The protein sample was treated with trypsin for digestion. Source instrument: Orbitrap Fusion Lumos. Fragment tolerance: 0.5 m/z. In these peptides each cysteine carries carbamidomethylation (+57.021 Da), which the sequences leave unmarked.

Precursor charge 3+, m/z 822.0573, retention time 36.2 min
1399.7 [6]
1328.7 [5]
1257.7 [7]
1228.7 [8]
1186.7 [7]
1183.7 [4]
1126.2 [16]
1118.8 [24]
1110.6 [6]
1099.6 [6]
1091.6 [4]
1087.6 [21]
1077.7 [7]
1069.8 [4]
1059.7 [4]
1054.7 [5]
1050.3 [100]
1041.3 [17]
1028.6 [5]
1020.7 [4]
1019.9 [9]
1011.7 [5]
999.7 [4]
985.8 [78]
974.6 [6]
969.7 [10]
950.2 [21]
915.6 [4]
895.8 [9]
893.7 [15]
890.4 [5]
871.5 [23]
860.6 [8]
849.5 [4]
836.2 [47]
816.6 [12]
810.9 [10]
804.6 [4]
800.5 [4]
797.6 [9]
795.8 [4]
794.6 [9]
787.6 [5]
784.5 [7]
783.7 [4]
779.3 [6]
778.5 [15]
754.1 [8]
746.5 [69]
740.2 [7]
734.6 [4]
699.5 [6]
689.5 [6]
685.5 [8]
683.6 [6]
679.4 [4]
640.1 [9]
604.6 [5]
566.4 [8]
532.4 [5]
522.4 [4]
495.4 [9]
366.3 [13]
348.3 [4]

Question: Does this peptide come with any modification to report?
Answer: Negative.

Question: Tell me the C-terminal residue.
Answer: R = arginine.

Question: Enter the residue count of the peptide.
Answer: 21 residues long.

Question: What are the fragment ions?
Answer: [(522.4, "y(4)"), (685.5, "y(5)"), (871.5, "y(6)"), (1087.6, "y(8)"), (1186.7, "y(9)"), (1257.7, "y(10)"), (1328.7, "y(11)"), (1399.7, "y(12)"), (778.5, "y(13) 2+"), (836.2, "y(14) 2+"), (893.7, "y(15) 2+"), (950.2, "y(16) 2+"), (985.8, "y(17) 2+"), (1050.3, "y(18) 2+"), (1118.8, "y(19) 2+"), (366.3, "b(3)"), (495.4, "b(4)"), (566.4, "b(5)"), (679.4, "b(6)"), (794.6, "b(7)"), (604.6, "b(11) 2+"), (640.1, "b(12) 2+"), (689.5, "b(13) 2+"), (797.6, "b(15) 2+"), (1041.3, "y(18)-H2O 2+"), (348.3, "b(3)-H2O")]

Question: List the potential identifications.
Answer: DLHEALDDRAAAVTDWYAFER - very strong, 99%